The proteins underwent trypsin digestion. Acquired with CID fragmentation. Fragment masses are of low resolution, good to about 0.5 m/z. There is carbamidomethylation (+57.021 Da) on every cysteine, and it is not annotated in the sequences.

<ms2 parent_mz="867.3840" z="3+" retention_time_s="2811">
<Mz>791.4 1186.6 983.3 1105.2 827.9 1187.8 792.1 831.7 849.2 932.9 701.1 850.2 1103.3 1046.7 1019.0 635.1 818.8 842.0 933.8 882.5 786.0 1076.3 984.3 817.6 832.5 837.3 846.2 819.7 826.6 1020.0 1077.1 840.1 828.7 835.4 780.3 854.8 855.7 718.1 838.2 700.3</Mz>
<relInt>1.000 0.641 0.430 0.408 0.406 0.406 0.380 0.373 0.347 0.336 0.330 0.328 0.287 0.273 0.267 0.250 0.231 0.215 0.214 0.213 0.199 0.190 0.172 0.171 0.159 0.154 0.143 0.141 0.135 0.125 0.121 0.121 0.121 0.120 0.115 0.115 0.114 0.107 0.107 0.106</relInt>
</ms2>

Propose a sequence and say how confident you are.
VEYGDATTTM(+15.99)DPADAHSISHYFR, 0.99

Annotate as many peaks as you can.
| m/z | ion |
|---|---|
| 635.1 | b(6)+ |
| 701.1 | y(12)++ |
| 791.4 | y(21)+++ |
| 831.7 | y(14)++ |
| 837.3 | b(8)+ or b(16)-H2O++ |
| 882.5 | y(15)++ |
| 932.9 | y(16)++ |
| 983.3 | y(17)++ |
| 1019.0 | y(18)++ |
| 1046.7 | y(8)+ |
| 1105.2 | y(20)++ |
| 1186.6 | y(21)++ |

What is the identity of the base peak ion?
Peak at m/z 791.4, assigned y(21)+++: the last 21 residues (YGDATTTMDPADAHSISHYFR), charge 3+.